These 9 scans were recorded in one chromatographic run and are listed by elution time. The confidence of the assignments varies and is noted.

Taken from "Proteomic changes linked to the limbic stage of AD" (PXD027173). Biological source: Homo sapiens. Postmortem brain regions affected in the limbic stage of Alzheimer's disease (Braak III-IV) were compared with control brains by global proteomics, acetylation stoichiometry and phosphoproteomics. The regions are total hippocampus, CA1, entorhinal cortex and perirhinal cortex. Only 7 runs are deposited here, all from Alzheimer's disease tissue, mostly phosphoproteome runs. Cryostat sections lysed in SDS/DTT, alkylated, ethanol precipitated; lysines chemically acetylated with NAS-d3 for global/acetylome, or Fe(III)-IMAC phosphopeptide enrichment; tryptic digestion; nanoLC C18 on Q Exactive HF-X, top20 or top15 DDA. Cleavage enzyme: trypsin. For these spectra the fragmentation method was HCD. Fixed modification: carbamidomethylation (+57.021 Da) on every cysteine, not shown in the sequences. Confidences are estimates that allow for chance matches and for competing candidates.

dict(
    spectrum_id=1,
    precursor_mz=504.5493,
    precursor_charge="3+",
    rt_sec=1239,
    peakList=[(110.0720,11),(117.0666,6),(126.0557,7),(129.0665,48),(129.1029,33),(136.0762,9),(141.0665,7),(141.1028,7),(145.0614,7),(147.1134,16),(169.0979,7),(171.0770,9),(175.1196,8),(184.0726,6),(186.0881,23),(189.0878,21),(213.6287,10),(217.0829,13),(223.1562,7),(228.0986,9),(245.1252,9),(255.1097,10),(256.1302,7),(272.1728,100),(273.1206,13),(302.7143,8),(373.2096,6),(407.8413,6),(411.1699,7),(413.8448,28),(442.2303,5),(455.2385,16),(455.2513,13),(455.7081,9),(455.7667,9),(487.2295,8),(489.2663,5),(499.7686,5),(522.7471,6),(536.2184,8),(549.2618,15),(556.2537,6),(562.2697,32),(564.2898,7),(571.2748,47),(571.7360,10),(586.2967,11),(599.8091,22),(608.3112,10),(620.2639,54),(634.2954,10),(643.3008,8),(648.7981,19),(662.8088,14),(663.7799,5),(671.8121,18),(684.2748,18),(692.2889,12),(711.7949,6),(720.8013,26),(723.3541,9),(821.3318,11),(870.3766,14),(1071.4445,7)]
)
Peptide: AGGSPASYHGSTS[Phospho]PR
Confidence: fairly high, 85%
Other possibilities: AGGSPASYHGS[Phospho]TSPR [very low, 10%]; AGGSPASYHGST[Phospho]SPR [very low, 5%]
Localization is not certain.
Explained intensity: 60%; Residues the ladder does not order: S7-Y8, G10-S13
Identified fragments, taking the likeliest candidate: 175.1196 is y1 | 272.1728 is y2 | 684.2748 is y6 | 821.3318 is y7 | 411.1699 is y7^2+ | 536.2184 is y9^2+ | 571.7360 is y10^2+ | 620.2639 is y11^2+ | 663.7799 is y12^2+ | 692.2889 is y13^2+ | 720.8013 is y14^2+ | 129.0665 is b2 | 186.0881 is b3 | 273.1206 is b4 | 586.2967 is y6-H3PO4 | 723.3541 is y7-H3PO4 | 487.2295 is y9-H3PO4^2+ | 522.7471 is y10-H3PO4^2+ | 571.2748 is y11-H3PO4^2+ | 643.3008 is y13-H3PO4^2+ | 671.8121 is y14-H3PO4^2+ | 711.7949 is y14-H2O^2+ | 255.1097 is b4-H2O | 245.1252 is a4 | 117.0666 is internal GS-CO | 141.1028 is internal PA-CO | 145.0614 is internal GS | 169.0979 is internal PA | 171.0770 is internal ST-H2O | 189.0878 is internal ST | 256.1302 is internal SPA | 556.2537 is internal PASYH | 110.0720 is immonium H | 136.0762 is immonium Y

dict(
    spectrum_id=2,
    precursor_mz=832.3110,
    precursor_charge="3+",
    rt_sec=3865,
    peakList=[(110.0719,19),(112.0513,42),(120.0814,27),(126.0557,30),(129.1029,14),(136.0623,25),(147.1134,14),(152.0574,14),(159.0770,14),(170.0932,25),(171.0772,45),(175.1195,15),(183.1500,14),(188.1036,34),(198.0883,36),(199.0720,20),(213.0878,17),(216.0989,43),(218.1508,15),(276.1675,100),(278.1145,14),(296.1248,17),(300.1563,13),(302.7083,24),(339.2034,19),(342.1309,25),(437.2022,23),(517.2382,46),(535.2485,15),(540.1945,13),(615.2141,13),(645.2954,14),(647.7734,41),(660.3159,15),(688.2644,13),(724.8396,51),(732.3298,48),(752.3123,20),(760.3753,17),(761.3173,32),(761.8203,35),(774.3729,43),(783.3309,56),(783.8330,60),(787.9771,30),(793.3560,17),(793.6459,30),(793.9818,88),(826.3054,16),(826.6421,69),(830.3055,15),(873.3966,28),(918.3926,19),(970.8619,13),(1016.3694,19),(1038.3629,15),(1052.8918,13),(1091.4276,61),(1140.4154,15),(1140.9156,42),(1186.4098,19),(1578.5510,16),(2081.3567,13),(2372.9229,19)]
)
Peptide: QSPDEFCHSDFEDASQGS[Phospho]DTR
Confidence: fairly high, 90%
Explained intensity: 39%; Species: Homo sapiens; Residues the ladder does not order: Q1-S2, P3-E12, D13-A14, S15-Q16, G17-D19
Identified fragments: 175.1195 is y1 | 276.1675 is y2 | 615.2141 is y5 | 830.3055 is y7 | 1016.3694 is y9 | 1140.4154 is y19^2+ | 216.0989 is b2 | 517.2382 is y5-H3PO4 | 645.2954 is y6-H3PO4 | 732.3298 is y7-H3PO4 | 918.3926 is y9-H3PO4 | 1091.4276 is y19-H3PO4^2+ | 198.0883 is b2-H2O | 199.0720 is b2-NH3 | 296.1248 is b3-NH3 | 540.1945 is b5-NH3 | 1186.4098 is b10-NH3 | 188.1036 is a2 | 826.3054 is precursor-H2O^3+ | 826.6421 is precursor-NH3^3+ | 342.1309 is internal PDE | 110.0719 is immonium H | 120.0814 is immonium F

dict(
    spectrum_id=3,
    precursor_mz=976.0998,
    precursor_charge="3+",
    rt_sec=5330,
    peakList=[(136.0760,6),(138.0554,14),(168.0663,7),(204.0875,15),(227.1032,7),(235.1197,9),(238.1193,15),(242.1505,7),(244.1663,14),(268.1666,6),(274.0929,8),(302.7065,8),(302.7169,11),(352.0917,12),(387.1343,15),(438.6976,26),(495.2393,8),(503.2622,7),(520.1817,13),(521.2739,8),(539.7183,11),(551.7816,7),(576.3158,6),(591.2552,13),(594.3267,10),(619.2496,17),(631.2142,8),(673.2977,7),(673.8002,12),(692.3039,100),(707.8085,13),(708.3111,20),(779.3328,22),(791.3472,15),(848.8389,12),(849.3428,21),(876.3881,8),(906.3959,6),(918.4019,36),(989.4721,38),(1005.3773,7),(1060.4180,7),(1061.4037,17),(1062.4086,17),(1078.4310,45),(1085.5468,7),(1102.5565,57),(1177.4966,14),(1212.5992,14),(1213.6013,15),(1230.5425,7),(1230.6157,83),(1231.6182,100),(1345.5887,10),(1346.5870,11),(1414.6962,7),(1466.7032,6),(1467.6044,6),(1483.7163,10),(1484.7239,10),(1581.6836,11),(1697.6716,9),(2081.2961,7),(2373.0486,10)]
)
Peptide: HPTPGSSDPLIQPSS[Phospho]PAVCPEPPSS[Phospho]PK
Confidence: medium, 80%
Other possibilities: HPTPGSSDPLIQPSS[Phospho]PAVCPEPPS[Phospho]SPK [very low, 15%]
Localization is not certain.
Species: Homo sapiens
Identified fragments, taking the likeliest candidate: 244.1663 is y2 | 692.3039 is y6 | 918.4019 is y8 | 1078.4310 is y9 | 539.7183 is y9^2+ | 1177.4966 is y10 | 1345.5887 is y12 | 673.2977 is y12^2+ | 848.8389 is y15^2+ | 1346.5870 is y25^2+ | 235.1197 is b2 | 779.3328 is b8 | 876.3881 is b9 | 438.6976 is b9^2+ | 989.4721 is b10 | 495.2393 is b10^2+ | 1102.5565 is b11 | 551.7816 is b11^2+ | 1230.6157 is b12 | 1414.6962 is b14 | 791.3472 is b15^2+ | 594.3267 is y6-H3PO4 | 1060.4180 is y9-H2O | 1061.4037 is y9-NH3 | 707.8085 is y13-H3PO4^2+ | 1212.5992 is b12-H2O | 1483.7163 is b15-H3PO4 | 227.1032 is internal PE | 242.1505 is internal IQ | 268.1666 is internal PAV | 352.0917 is internal PSS[Phospho] | 387.1343 is internal CPE | 520.1817 is internal PSS[Phospho]PA | 619.2496 is internal PSS[Phospho]PAV | 708.3111 is y13-H3PO4^2+ isotope | 849.3428 is y15^2+ isotope | 1062.4086 is y9-NH3 isotope | 1213.6013 is b12-H2O isotope | 1231.6182 is b12 isotope | 1484.7239 is b15-H3PO4 isotope

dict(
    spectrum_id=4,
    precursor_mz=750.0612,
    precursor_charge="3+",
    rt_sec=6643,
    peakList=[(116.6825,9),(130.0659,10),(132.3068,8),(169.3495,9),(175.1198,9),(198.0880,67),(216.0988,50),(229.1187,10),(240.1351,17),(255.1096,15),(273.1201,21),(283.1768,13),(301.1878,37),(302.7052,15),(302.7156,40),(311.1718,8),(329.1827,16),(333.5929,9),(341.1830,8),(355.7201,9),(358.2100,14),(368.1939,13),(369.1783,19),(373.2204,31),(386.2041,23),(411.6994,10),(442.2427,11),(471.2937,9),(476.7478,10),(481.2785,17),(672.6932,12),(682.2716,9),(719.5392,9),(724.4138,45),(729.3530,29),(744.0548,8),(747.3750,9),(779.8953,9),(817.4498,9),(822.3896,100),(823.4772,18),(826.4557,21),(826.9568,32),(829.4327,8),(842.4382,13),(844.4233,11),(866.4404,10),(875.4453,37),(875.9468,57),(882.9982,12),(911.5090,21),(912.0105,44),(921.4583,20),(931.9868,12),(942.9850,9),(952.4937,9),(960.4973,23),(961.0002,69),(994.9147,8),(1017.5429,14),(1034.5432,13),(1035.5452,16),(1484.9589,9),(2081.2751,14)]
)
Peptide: GSAIGIGTVEESLIVPGKS[Phospho]PTR
Confidence: fairly high, 90%
Explained intensity: 64%; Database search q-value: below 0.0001; Species: Homo sapiens; Residues the ladder does not order: G1-A3, G7-L13, P16-S19, P20-T21
Identified fragments: 175.1198 is y1 | 373.2204 is y3 | 822.3896 is y7 | 411.6994 is y7^2+ | 921.4583 is y8 | 1034.5432 is y9 | 875.4453 is y16^2+ | 931.9868 is y17^2+ | 960.4973 is y18^2+ | 216.0988 is b3 | 329.1827 is b4 | 386.2041 is b5 | 442.2427 is y4-H3PO4 | 724.4138 is y7-H3PO4 | 823.4772 is y8-H3PO4 | 826.4557 is y16-H3PO4^2+ | 866.4404 is y16-H2O^2+ | 882.9982 is y17-H3PO4^2+ | 911.5090 is y18-H3PO4^2+ | 198.0880 is b3-H2O | 311.1718 is b4-H2O | 368.1939 is b5-H2O | 481.2785 is b6-H2O | 301.1878 is a4 | 358.2100 is a5 | 744.0548 is precursor-H2O^3+ | 229.1187 is internal VE | 283.1768 is internal PGK | 826.9568 is y16-H3PO4^2+ isotope | 875.9468 is y16^2+ isotope | 912.0105 is y18-H3PO4^2+ isotope | 1035.5452 is y9 isotope

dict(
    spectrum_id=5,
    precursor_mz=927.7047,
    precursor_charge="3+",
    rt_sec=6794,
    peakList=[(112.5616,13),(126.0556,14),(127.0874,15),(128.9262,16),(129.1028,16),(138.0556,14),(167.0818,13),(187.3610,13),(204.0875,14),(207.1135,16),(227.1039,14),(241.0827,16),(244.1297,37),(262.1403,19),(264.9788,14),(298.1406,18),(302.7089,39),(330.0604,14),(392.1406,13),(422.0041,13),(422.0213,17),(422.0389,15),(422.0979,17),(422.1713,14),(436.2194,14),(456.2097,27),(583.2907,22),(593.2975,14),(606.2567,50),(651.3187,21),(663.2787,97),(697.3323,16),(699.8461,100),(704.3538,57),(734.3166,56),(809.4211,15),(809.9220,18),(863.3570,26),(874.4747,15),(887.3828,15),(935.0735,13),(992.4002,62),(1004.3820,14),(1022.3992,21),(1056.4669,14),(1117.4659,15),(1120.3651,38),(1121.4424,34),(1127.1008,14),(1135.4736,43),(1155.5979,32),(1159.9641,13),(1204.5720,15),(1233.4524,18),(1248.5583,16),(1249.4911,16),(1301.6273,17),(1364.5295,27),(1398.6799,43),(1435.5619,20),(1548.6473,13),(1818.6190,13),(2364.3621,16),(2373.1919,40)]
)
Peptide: S[Phospho]FDSLTGCGDIIADQEEEAGPSCDK
Confidence: medium, 65%
Other possibilities: SFDS[Phospho]LTGCGDIIADQEEEAGPSCDK [very low, 25%]; SFDSLT[Phospho]GCGDIIADQEEEAGPSCDK [very low, 5%]
Localization is not certain.
Species: Homo sapiens
Identified fragments, taking the likeliest candidate: 262.1403 is y2 | 422.1713 is y3 | 606.2567 is y5 | 663.2787 is y6 | 734.3166 is y7 | 863.3570 is y8 | 992.4002 is y9 | 1121.4424 is y10 | 1249.4911 is y11 | 1364.5295 is y12 | 1435.5619 is y13 | 1548.6473 is y14 | 1120.3651 is b10 | 1233.4524 is b11 | 129.1028 is y1-H2O | 244.1297 is y2-H2O | 1022.3992 is b10-H3PO4 | 1135.4736 is b11-H3PO4 | 1248.5583 is b12-H3PO4

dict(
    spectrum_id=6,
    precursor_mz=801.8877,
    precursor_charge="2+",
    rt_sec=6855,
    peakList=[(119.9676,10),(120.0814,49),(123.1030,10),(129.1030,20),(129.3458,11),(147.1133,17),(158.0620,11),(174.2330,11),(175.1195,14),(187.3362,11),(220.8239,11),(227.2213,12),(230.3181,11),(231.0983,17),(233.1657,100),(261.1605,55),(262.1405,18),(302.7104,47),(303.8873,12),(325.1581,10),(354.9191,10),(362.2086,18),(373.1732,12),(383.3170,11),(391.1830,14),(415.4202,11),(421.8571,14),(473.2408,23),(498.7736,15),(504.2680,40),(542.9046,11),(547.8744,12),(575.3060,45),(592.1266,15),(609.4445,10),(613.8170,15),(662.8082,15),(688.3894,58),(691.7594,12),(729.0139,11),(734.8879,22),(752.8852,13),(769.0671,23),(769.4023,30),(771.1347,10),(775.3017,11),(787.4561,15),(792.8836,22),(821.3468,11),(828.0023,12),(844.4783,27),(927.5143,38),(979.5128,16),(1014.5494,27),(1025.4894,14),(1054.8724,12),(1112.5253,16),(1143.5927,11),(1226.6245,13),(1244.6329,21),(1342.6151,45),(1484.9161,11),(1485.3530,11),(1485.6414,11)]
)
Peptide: LFTEST[Phospho]GVLALEDK
Confidence: fairly high, 90%
Other possibilities: LFTES[Phospho]TGVLALEDK [very low, 5%]
Localization is not certain.
Explained intensity: 58%; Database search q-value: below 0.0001; Residues the ladder does not order: L1-F2
Identified fragments, taking the likeliest candidate: 147.1133 is y1 | 262.1405 is y2 | 391.1830 is y3 | 504.2680 is y4 | 575.3060 is y5 | 688.3894 is y6 | 787.4561 is y7 | 844.4783 is y8 | 1025.4894 is y9 | 1112.5253 is y10 | 1342.6151 is y12 | 261.1605 is b2 | 362.2086 is b3 | 129.1030 is y1-H2O | 373.1732 is y3-H2O | 927.5143 is y9-H3PO4 | 1014.5494 is y10-H3PO4 | 1143.5927 is y11-H3PO4 | 1244.6329 is y12-H3PO4 | 662.8082 is y12-H2O^2+ | 473.2408 is b4-H2O | 233.1657 is a2 | 792.8836 is precursor-H2O^2+ | 231.0983 is internal TE | 120.0814 is immonium F

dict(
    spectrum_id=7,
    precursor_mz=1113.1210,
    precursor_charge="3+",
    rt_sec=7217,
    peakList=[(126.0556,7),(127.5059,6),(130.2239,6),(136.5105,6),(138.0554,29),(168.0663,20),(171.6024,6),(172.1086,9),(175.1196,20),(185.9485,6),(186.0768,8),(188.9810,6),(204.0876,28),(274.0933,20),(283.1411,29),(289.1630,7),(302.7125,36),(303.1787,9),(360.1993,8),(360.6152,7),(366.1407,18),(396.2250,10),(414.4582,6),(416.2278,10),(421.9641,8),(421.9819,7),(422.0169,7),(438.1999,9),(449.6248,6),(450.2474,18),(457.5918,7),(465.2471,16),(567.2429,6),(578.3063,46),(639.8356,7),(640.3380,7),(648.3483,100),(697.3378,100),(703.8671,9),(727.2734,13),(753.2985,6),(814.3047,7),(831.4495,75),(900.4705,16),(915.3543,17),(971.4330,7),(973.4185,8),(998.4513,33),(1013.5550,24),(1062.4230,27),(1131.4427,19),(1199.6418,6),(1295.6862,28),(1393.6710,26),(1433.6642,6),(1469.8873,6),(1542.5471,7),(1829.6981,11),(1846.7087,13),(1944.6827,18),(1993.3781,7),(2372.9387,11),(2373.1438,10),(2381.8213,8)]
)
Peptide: DPPQECSTFS[Phospho]PTDSGEEPGQLS[Phospho]PGVQFQR
Confidence: medium, 75%
Other possibilities: DPPQECSTFSPTDS[Phospho]GEEPGQLS[Phospho]PGVQFQR [very low, 15%]; DPPQECSTFSPT[Phospho]DSGEEPGQLS[Phospho]PGVQFQR [very low, 10%]
Localization is not certain.
Species: Homo sapiens
Identified fragments, taking the likeliest candidate: 175.1196 is y1 | 303.1787 is y2 | 450.2474 is y3 | 578.3063 is y4 | 831.4495 is y7 | 416.2278 is y7^2+ | 998.4513 is y8 | 1393.6710 is y12 | 697.3378 is y12^2+ | 438.1999 is b4 | 567.2429 is b5 | 727.2734 is b6 | 814.3047 is b7 | 915.3543 is b8 | 1062.4230 is b9 | 1542.5471 is b13 | 1944.6827 is b17 | 900.4705 is y8-H3PO4 | 1013.5550 is y9-H3PO4 | 1295.6862 is y12-H3PO4 | 648.3483 is y12-H3PO4^2+ | 1131.4427 is b10-H3PO4 | 1846.7087 is b17-H3PO4 | 283.1411 is internal PGQ | 396.2250 is internal PGQL

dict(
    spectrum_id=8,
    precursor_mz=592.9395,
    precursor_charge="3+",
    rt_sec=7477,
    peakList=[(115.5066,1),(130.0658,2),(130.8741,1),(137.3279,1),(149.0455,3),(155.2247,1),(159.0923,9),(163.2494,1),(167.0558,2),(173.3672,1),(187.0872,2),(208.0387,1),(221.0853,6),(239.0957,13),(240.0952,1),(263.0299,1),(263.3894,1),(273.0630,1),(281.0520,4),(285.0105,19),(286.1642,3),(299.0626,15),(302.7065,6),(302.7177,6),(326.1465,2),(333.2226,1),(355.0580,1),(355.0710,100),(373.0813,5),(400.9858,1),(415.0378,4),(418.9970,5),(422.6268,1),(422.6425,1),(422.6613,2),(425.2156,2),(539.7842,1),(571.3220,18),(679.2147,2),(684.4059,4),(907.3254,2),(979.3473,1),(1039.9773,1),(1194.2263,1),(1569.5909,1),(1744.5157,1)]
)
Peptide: NSSY[Phospho]FVEWIPNNVK
Confidence: low, 40%
Other possibilities: NS[Phospho]SYFVEWIPNNVK [very low, 25%]; NSS[Phospho]YFVEWIPNNVK [very low, 25%]
Localization is not certain.
Identified fragments, taking the likeliest candidate: 571.3220 is y5 | 286.1642 is y5^2+ | 684.4059 is y6 | 679.2147 is b5 | 907.3254 is b7 | 159.0923 is immonium W

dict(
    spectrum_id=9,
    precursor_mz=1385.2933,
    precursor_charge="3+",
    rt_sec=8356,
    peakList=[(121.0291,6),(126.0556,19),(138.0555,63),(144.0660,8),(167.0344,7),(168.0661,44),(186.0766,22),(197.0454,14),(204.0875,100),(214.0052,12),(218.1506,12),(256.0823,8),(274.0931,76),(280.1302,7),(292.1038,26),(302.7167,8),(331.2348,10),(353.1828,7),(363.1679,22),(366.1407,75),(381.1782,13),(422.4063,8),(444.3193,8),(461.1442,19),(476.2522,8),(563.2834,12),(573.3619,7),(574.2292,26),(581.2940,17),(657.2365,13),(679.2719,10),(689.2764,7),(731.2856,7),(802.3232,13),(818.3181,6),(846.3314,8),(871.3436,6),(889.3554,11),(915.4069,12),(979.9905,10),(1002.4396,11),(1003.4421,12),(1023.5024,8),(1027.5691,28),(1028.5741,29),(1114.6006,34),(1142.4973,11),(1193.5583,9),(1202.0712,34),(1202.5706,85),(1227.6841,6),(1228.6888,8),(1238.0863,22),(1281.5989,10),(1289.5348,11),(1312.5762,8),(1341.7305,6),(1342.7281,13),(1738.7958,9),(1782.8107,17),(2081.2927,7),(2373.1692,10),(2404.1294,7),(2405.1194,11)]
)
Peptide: [Acetyl]-AS[Phospho]PTLSPDSSSQEALSAPTCSPTSDSENLSPDELELLAK
Confidence: fairly high, 90%
Explained intensity: 32%; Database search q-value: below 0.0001; Species: Homo sapiens; Residues the ladder does not order: A1-S6, P7-A17, P18-E27, P31-L34, A38-K39
Identified fragments: 218.1506 is y2 | 331.2348 is y3 | 444.3193 is y4 | 573.3619 is y5 | 1027.5691 is y9 | 1114.6006 is y10 | 1227.6841 is y11 | 1341.7305 is y12 | 1202.0712 is y22^2+ | 679.2719 is b6 | 1193.5583 is y22-NH3^2+ | 280.1302 is b3-H3PO4 | 381.1782 is b4-H3PO4 | 461.1442 is b4-H2O | 574.2292 is b5-H2O | 581.2940 is b6-H3PO4 | 1028.5741 is y9 isotope | 1202.5706 is y22^2+ isotope | 1228.6888 is y11 isotope